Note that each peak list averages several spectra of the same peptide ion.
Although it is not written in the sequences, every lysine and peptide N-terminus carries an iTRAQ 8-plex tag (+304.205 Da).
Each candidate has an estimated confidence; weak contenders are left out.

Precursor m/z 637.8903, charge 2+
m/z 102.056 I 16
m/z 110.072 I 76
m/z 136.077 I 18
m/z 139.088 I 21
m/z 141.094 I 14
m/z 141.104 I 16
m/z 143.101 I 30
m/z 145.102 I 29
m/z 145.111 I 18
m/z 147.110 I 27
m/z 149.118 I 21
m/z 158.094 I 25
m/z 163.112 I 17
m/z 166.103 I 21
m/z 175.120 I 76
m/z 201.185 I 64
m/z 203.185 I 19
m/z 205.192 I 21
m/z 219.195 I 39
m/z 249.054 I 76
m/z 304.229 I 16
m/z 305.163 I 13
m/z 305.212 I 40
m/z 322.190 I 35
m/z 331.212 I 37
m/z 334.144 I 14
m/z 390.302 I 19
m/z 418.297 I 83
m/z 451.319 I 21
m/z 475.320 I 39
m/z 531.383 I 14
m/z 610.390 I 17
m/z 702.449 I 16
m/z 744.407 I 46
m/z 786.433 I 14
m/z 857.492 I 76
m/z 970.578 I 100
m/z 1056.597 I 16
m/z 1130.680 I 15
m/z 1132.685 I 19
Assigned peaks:
y1 +R: 175.12
y3 +VG: 331.21
y7: 744.41
y8 +L: 857.49
b1 +I: 418.30
b2 +L: 531.38
b4 +GN: 702.45
y1-NH3: 158.09
a1: 390.30
Imm-E: 102.06
whole tag: 305.21
Plausible peptides:
* ILGNIEVGR (secure, 99%)
Molecular formula: C49[13C]7H99N16[15N]O16 | Intensity explained: 35% | Bond coverage: 5 of 8 | Source protein: Serine acetyltransferase (cysE, P0A9D4) | Position in protein: 208-216 | Taxon: Escherichia coli | Order not fixed by the main ion series: G3-N4, I5-E6, V7-G8

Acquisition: The sample is from Escherichia coli. Fragmented using HCD.